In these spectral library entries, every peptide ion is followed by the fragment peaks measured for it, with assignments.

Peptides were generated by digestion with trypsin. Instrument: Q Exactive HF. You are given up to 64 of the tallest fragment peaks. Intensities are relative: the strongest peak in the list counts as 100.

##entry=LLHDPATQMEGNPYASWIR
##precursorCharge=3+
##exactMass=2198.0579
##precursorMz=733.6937
Product m/z|RA|Annotation
101.071|9|Q immonium
102.055|8|E immonium
104.053|20|M immonium
110.071|15|H immonium
120.081|9|
129.102|11|
136.075|13|Y immonium
147.112|6|
159.091|6|W immonium
175.118|21|y1+
192.067|9|
199.180|5|a2+
210.025|15|
224.040|34|
230.111|7|int. TQ
233.127|19|int. PY-CO
244.164|4|
253.092|17|int. HD
261.089|7|int. ME
261.122|8|int. PY
283.102|5|
288.202|5|y2+
318.111|5|int. MEG
332.159|4|int. PYA
364.234|8|b3+
365.694|5|b7-H2O++
374.210|6|
377.191|4|
398.202|5|int. PATQ
429.724|6|b8-H2O++
438.730|5|b8++
446.737|28|y7++
474.281|9|y3+
479.259|22|b4+
486.732|10|
561.313|23|y4+
632.351|47|y5+
647.355|13|b6+
715.360|5|
716.345|6|
730.385|10|b7-H2O+
748.393|11|b7+
795.412|29|y6+
858.442|8|b8-H2O+
859.430|4|b8-NH3+
874.425|5|
875.440|6|y7-NH3+
876.455|32|b8+
892.465|100|y7+
935.450|4|
961.481|5|
990.471|4|b9-NH3+
1005.444|4|
1006.514|8|y8+
1007.502|15|b9+
1008.488|7|
1046.487|5|y9-NH3+
1063.526|29|y9+
1136.533|4|b10+
1175.529|6|
1176.527|6|b11-NH3+
1192.559|12|y10+
1307.589|9|b12+
1323.593|6|y11+
P(correct): 99%

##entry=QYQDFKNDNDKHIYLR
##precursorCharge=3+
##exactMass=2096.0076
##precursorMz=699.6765
Product m/z|RA|Annotation
101.071|11|a1+
110.071|21|H immonium
120.080|13|F immonium
129.102|40|
136.075|18|Y immonium
147.113|13|
160.042|14|
167.055|7|
175.118|25|y1+
183.149|16|
192.068|21|
210.025|26|
210.535|9|
211.143|15|
219.112|9|
221.084|9|
224.040|100|
239.094|23|
246.124|8|
247.107|20|
264.134|16|a2+
265.067|37|
269.114|8|
274.118|7|b2-H2O+
295.103|10|
299.061|10|
307.145|9|
326.243|7|
351.207|21|y5++
414.270|43|
415.266|8|
417.064|9|
441.172|18|
451.267|19|y3+
489.235|8|
517.200|7|b4-H2O+
518.190|7|b4-NH3+
548.259|15|
554.259|8|
564.351|25|y4+
571.281|8|
595.772|16|
644.323|10|y10++
647.329|14|
652.311|7|
681.384|10|
682.351|9|
687.995|7|
688.328|14|
693.670|17|prec-H2O+++
694.003|28|prec-NH3+++
701.405|62|y5+
708.373|10|y11++
717.386|33|
781.900|9|y12++
784.386|15|
829.500|9|y6+
830.485|19|
839.414|9|y13++
894.932|8|y14-NH3++
895.435|11|y14-NH3++ iso1
912.445|12|
1027.470|11|
1190.544|11|
P(correct): 99%

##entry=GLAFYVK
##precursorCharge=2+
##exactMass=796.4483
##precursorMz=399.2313
Product m/z|RA|Annotation
104.016|4|
106.032|1|
110.071|1|
116.053|100|
118.049|12|
120.080|7|F immonium
129.102|10|y1-H2O+
130.086|6|y1-NH3+
136.075|25|Y immonium
143.117|89|a2+
147.112|15|y1+
148.024|11|
150.020|3|
156.047|1|
157.133|2|int. LA-CO
159.091|1|
168.084|1|
171.112|22|b2+
171.128|2|
173.091|1|
175.119|2|
179.996|31|
181.992|17|
185.128|2|int. LA
191.117|7|int. AF-CO
192.998|2|
197.128|2|
201.063|4|
202.068|5|
203.075|2|
209.698|8|
216.204|1|
219.112|15|int. AF
228.168|2|y2-H2O+
232.946|2|
233.028|1|
235.143|6|int. YV-CO
242.149|3|b3+
246.180|17|y2+
263.138|2|int. YV
283.143|6|int. FY-CO
295.210|1|
300.833|2|
311.138|8|int. FY
328.032|7|
329.028|5|
337.154|5|
338.055|2|
382.175|24|int. AFY
382.225|1|
382.270|2|
409.243|15|y3+
447.229|1|
453.251|2|
556.310|11|y4+
627.239|2|
627.348|28|y5+
651.356|1|
765.193|1|
P(correct): 99%